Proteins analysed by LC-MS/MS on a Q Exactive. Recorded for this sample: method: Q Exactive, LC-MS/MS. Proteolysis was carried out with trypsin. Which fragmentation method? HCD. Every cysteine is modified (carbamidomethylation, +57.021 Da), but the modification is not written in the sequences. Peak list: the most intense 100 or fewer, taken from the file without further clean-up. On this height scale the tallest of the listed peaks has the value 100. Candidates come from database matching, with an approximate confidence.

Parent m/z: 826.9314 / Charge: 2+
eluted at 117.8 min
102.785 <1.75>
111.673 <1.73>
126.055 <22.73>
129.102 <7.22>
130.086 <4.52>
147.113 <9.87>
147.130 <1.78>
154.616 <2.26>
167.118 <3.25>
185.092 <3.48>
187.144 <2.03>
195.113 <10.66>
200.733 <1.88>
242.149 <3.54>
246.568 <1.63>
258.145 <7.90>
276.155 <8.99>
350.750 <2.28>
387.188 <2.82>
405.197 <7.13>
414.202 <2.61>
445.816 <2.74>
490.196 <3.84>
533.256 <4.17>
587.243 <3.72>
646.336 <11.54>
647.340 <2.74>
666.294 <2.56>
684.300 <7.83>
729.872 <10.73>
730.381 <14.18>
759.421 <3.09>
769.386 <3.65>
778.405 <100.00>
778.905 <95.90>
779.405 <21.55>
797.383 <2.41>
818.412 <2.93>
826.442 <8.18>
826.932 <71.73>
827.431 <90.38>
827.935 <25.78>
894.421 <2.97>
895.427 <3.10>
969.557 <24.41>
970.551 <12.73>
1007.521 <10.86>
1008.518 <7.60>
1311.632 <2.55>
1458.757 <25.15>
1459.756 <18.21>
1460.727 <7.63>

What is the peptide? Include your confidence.
PPPSSSMPLILQEEK
Confidence: almost certain, 99%

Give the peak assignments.
147.11	y1
276.16	y2
405.20	y3
533.26	y4
646.34	y5
759.42	y6
969.56	y8
1458.76	y13
729.87	y13^2
778.41	y14^2
195.11	b2
684.30	b7
1007.52	b10
129.10	y1-18
130.09	y1-17
258.15	y2-18
387.19	y3-18
666.29	b7-18
167.12	a2
818.41	p-17^2
826.93	p^2
185.09	int(PS)
242.15	int(LQ)
490.20	int(PSSSM)
647.34	y5 13C
778.91	y14^2 13C
779.41	y14^2 13C2
827.43	p^2 13C
827.94	p^2 13C2
1008.52	b10 13C
1459.76	y13 13C

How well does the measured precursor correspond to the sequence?
The mass error is -0.5 ppm, as the calculated m/z is 826.9318.

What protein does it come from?
Dystroglycan 1 (DAG1, Q14118), residues 809 to 823.

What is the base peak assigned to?
That's y14^2 at m/z 778.405, in other words the last 14 residues (PPSSSMPLILQEEK), charge 2+.

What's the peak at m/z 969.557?
The identity of the m/z 969.557 peak is y8: the last 8 residues (PLILQEEK), charge 1+.